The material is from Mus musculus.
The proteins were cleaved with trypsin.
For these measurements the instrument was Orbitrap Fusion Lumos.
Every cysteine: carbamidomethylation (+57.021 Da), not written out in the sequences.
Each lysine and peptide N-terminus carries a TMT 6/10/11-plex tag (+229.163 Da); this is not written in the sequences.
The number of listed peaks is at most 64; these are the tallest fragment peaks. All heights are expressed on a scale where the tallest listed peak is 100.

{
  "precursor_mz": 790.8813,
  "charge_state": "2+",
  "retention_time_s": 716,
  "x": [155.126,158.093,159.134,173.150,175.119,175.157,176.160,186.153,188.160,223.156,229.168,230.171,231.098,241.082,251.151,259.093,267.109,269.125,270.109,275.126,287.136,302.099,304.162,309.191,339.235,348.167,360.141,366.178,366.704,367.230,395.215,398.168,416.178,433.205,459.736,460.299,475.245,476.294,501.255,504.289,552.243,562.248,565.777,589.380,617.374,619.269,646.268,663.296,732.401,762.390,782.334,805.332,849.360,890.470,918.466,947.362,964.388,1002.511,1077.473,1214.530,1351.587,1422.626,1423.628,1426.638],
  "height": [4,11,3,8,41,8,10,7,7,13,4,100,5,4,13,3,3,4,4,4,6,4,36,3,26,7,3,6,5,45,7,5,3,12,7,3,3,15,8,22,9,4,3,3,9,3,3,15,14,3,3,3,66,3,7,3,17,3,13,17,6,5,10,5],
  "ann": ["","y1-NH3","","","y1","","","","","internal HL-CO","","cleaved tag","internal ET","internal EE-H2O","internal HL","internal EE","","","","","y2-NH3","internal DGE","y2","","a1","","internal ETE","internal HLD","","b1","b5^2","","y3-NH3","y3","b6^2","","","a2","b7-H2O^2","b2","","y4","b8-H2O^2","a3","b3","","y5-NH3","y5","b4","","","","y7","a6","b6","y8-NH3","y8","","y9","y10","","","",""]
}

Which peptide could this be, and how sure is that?
HHLDGETEEER, probability 99%